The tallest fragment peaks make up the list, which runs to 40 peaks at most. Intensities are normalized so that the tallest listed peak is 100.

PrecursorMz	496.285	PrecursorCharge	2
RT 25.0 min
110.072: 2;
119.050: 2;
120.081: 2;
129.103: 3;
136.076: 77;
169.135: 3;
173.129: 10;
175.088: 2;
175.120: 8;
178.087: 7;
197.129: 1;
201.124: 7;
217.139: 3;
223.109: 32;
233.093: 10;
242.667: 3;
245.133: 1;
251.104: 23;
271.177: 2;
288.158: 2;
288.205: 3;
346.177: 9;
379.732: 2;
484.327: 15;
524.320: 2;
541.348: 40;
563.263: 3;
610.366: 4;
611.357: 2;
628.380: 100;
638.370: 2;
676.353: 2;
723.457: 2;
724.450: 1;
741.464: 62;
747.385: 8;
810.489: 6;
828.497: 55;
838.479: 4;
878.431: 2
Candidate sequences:
1) YSLSGPVLR (confidence 0.99)
PTMs: none; Chemical formula: C45H74N12O13; Theoretical neutral mass: 990.5498 Da; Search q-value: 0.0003; Protein: NADH-quinone oxidoreductase subunit D (nuoD, A0A1M6KVT4); Position in protein: 212-220; Measured neutral mass: 990.555 Da; Specificity: one end was not made by the enzyme
Annotation: immonium Y at 136.08, internal-PV-28 at 169.14, internal-SL-28 at 173.13, y1 at 175.12, internal-PV at 197.13, internal-SL at 201.12, a2 at 223.11, b2-18 at 233.09, y4^2+ at 242.67, b2 at 251.10, y5^2+ at 271.18, internal-SLS at 288.16, y2 at 288.21, b3-18 at 346.18, y4 at 484.33, y5-17 at 524.32, y5 at 541.35, y6-18 at 610.37, y6-17 at 611.36, y6 at 628.38, y7-18 at 723.46, y7 at 741.46, y8-18 at 810.49, y8 at 828.50

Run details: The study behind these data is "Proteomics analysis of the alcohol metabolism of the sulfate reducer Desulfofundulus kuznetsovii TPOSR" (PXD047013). The sample material stems from Desulfofundulus sp. TPOSR. Experimental condition: strain: TPOSR (DSM 110707); genome: GCF_011393055.1; material: cells; treatment: lactate (20 mM) as electron donor; time: mid-exponential phase. Digest: trypsin. The spectra come from Orbitrap Exploris 480, and fragmentation was by HCD.